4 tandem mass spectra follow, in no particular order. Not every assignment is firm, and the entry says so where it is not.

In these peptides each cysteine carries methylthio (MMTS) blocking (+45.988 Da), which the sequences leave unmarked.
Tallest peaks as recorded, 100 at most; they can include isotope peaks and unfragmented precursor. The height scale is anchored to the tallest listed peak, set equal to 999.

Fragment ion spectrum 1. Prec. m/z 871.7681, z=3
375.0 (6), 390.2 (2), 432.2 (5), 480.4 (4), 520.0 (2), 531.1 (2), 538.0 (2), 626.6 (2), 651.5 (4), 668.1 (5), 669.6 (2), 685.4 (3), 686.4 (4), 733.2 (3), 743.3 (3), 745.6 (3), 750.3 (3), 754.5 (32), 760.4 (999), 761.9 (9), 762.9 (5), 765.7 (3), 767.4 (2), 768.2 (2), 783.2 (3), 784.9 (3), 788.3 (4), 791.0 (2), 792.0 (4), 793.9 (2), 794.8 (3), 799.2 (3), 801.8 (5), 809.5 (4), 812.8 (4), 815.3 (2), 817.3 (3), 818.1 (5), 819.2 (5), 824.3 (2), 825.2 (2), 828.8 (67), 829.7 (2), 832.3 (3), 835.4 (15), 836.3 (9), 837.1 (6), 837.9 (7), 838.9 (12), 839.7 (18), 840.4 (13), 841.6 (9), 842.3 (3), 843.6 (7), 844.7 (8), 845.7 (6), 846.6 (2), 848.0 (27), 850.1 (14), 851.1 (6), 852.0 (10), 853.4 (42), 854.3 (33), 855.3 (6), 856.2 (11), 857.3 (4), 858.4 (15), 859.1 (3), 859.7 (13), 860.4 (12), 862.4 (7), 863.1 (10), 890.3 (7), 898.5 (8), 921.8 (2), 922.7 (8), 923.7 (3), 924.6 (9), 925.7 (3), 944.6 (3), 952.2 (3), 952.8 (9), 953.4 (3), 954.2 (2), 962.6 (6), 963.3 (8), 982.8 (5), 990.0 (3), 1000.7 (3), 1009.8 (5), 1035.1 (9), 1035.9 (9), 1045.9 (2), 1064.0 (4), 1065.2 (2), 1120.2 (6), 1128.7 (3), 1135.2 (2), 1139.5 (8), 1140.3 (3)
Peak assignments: none
Ranking: unknown
Neutral mass: 2612.282 Da

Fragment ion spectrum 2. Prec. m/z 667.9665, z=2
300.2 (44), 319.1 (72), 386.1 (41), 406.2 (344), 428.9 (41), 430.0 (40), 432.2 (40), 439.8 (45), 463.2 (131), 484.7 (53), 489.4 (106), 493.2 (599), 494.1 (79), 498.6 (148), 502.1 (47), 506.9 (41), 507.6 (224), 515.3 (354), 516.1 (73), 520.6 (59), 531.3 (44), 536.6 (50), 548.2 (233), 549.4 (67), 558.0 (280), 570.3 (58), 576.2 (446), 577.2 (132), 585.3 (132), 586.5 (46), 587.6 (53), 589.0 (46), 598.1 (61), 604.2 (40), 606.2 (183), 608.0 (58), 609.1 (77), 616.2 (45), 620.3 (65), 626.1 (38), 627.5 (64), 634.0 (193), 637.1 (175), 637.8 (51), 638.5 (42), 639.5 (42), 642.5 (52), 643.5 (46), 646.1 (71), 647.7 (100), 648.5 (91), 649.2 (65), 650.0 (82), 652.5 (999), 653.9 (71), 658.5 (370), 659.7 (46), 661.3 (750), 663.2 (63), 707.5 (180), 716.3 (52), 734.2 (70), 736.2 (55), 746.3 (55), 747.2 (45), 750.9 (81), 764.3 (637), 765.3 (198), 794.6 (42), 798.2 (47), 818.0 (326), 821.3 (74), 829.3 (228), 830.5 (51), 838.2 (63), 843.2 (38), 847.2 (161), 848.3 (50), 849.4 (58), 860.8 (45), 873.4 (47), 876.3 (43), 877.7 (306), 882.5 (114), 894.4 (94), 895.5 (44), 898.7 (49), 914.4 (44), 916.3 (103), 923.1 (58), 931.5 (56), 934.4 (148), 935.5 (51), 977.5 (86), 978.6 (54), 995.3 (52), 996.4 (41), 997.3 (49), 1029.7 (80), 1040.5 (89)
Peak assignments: none
Ranking: unidentified
Neutral mass: 1333.918 Da

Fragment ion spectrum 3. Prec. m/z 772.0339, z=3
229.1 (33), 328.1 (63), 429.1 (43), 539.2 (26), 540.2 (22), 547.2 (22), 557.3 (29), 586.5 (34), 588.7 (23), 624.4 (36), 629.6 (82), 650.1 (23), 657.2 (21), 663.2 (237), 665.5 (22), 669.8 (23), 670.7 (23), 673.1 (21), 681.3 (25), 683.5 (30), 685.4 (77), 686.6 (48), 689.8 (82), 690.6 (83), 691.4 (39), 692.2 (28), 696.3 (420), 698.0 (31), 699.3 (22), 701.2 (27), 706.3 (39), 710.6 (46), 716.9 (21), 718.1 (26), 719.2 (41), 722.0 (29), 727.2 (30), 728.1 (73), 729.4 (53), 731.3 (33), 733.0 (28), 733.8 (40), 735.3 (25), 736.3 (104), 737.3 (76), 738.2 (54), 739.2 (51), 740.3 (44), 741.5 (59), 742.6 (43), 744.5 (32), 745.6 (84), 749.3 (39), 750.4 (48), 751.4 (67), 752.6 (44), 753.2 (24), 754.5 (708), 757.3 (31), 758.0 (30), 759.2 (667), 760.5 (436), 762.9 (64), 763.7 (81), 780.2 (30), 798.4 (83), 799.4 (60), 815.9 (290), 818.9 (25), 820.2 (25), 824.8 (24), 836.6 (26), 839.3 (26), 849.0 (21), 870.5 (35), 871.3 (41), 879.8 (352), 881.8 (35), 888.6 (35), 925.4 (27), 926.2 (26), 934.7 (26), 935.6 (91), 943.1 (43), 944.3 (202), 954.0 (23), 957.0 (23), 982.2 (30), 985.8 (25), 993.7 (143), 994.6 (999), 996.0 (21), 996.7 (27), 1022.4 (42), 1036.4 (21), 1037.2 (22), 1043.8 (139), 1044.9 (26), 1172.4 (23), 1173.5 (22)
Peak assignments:
229.1: b(2)
328.1: b(3)
629.6: y(16) 3+
663.2: y(17) 3+
685.4: b(6)
696.3: y(18) 3+
759.2: y(13) 2+
798.4: b(7)
815.9: y(14) 2+
879.8: y(15) 2+
925.4: y(8)
993.7: y(17) 2+
1022.4: y(9)
1043.8: y(18) 2+
Ranking:
- DLVTQQLPHLM(ox)PSNCGLEEK, 98%
Calculated mass: 2313.0803 Da; Intensity explained: 33%; Backbone bonds with an ion: 8 of 19; Protein match: Protein S100-A14 (S100A14, Q9HCY8); Residues: 48-67; Neutral mass: 2313.080 Da

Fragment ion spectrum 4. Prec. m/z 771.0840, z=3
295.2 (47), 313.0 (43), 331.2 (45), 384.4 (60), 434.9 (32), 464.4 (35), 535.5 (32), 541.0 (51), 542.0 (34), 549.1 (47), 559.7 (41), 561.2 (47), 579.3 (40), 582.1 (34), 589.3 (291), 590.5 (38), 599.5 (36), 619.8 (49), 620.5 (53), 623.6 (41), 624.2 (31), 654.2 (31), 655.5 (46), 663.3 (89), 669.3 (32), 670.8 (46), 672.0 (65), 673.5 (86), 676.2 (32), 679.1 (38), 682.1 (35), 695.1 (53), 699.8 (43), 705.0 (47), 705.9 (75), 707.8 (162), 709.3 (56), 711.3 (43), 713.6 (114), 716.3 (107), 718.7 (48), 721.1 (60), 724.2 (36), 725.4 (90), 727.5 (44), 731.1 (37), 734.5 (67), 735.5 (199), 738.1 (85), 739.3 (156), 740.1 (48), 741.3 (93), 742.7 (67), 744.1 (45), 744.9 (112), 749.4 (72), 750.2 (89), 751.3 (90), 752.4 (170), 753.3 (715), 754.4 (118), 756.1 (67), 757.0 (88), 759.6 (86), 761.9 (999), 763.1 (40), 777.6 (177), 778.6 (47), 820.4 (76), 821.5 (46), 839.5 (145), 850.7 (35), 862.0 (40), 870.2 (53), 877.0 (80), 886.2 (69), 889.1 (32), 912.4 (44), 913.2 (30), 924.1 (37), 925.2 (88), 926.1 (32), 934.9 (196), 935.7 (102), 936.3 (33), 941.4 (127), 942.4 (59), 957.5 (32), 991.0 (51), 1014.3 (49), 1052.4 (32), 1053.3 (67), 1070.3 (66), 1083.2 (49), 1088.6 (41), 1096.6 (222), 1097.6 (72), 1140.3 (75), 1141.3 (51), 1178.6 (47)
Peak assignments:
331.2: y(3)
741.3: y(7)
877.0: y(16) 2+ or b(16)-H2O 2+
934.9: b(17) 2+
941.4: y(17) 2+
1096.6: y(10)
1097.6: y(10) M+1
Ranking:
- TAEKEITNSLKPEEAEPLLAK, 98%
Calculated mass: 2310.2319 Da; Intensity explained: 10%; Backbone bonds with an ion: 5 of 20; Protein match: Nuclear anchorage protein 1 (anc-1, Q9N4M4); Neutral mass: 2310.230 Da

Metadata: Species listed for the study: Caenorhabditis elegans and Homo sapiens. Anti-HA immunoprecipitation, glycine elution; FASP (worms) or S-Trap (HEK293) trypsin digestion, C18 desalting; nanoLC C18 reversed-phase, data-dependent acquisition on Q Exactive HF (HCD) or Orbitrap Fusion (CID, ion trap); Proteome Discoverer/Mascot search. Protease used: trypsin. Tandem mass spectra were obtained by CID. Fragment tolerance: 0.5 m/z.